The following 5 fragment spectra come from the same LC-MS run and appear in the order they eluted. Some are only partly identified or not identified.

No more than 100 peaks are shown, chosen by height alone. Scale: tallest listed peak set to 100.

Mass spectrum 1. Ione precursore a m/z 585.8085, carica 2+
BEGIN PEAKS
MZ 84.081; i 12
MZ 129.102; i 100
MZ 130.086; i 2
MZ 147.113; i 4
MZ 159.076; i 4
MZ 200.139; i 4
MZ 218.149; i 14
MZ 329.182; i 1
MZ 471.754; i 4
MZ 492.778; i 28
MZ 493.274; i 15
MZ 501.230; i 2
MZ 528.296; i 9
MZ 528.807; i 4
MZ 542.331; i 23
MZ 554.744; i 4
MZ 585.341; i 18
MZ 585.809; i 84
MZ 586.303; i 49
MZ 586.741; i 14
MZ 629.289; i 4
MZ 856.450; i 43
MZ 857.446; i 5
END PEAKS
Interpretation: DAKGEQPVQAK (prob. 99%)
Cleavages seen: 7 of 10 | Stretches of unproven order: G4-E5, P7-Q9
Peak labels: [(84.08, "K-NH3 immonium"), (129.10, "y1-H2O"), (130.09, "y1-NH3"), (147.11, "y1"), (159.08, "a2"), (200.14, "y2-H2O"), (218.15, "y2"), (329.18, "y3-NH3"), (492.78, "y9++"), (501.23, "b5"), (528.30, "y10++"), (542.33, "y5"), (585.81, "prec++"), (629.29, "b6"), (856.45, "y8"), (857.45, "y8 isotope")]

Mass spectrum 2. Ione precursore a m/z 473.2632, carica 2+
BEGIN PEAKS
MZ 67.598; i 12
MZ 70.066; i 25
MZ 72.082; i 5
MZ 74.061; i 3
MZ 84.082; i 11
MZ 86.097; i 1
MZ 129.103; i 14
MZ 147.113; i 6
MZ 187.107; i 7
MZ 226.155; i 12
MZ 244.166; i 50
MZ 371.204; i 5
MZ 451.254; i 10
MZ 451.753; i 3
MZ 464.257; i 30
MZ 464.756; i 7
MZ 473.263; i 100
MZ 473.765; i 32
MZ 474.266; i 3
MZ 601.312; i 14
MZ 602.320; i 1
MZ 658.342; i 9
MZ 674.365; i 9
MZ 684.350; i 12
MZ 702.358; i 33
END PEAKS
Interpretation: VRDVMTPK (prob. 85%)
Cleavages seen: 4 of 7 | Stretches of unproven order: V1-D3, V4-M5
Peak labels: [(70.07, "P immonium"), (72.08, "V immonium"), (74.06, "T immonium"), (84.08, "K-NH3 immonium"), (129.10, "y1-H2O"), (147.11, "y1"), (226.16, "y2-H2O"), (244.17, "y2"), (371.20, "b3"), (464.26, "prec-H2O++"), (464.76, "prec-H2O++ isotope"), (473.26, "prec++"), (473.77, "prec++ isotope"), (474.27, "prec++ 2nd isotope"), (601.31, "b5"), (602.32, "b5 isotope"), (674.37, "a6"), (684.35, "b6-H2O"), (702.36, "b6")]

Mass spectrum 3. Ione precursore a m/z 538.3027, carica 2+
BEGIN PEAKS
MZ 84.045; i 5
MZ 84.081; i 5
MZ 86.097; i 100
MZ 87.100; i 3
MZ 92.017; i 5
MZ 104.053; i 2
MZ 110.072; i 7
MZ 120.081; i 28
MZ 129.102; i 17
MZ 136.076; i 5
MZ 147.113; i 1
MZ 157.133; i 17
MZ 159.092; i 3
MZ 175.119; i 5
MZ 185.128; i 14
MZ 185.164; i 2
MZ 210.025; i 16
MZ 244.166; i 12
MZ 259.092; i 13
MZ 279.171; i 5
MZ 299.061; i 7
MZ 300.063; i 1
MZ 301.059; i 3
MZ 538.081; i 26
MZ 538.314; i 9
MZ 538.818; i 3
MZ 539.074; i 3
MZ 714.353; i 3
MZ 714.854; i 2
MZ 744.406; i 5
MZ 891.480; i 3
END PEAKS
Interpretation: IAFGGMAAIPK (prob. 75%)
Peak labels: [(84.08, "K-NH3 immonium"), (86.10, "L/I immonium"), (87.10, "L/I immonium isotope"), (104.05, "M immonium"), (120.08, "F immonium"), (129.10, "y1-H2O"), (147.11, "y1"), (157.13, "a2"), (185.13, "b2"), (244.17, "y2"), (744.41, "y8"), (891.48, "y9")]

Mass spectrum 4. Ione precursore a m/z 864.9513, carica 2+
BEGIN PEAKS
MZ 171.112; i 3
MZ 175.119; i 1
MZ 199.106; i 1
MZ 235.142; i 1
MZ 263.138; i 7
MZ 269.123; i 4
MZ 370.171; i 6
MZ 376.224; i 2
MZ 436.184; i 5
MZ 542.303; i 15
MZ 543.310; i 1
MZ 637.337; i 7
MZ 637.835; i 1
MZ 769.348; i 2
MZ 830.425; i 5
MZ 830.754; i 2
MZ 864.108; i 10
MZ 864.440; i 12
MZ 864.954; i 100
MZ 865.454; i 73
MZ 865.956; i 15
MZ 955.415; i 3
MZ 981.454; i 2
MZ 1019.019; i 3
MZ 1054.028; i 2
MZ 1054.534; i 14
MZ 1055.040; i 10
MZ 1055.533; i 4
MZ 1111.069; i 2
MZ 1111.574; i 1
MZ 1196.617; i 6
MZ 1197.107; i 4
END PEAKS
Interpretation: no peptide assigned

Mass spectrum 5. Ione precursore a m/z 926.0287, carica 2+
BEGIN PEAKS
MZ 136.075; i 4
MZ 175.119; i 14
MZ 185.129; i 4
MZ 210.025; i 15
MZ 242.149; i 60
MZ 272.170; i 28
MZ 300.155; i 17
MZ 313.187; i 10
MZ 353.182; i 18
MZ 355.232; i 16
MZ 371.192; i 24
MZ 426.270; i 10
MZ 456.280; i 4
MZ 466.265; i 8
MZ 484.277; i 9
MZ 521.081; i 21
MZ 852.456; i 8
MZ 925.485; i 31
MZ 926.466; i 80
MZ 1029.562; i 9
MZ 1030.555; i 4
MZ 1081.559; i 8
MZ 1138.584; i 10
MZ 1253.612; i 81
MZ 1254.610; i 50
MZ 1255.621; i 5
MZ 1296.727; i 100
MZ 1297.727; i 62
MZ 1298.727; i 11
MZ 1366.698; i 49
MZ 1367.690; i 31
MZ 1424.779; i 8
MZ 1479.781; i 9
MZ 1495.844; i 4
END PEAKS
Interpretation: no confident match

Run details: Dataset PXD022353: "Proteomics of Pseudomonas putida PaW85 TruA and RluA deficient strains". The sample was taken from Pseudomonas putida KT2440. The sample: strain: PaW85 (KT2440 isogenic); material: whole cells; genotype: rluA deletion; medium: M9 glucose + casamino acids; time: mid-log phase. Enzyme: trypsin. For these measurements the instrument was LTQ Orbitrap XL.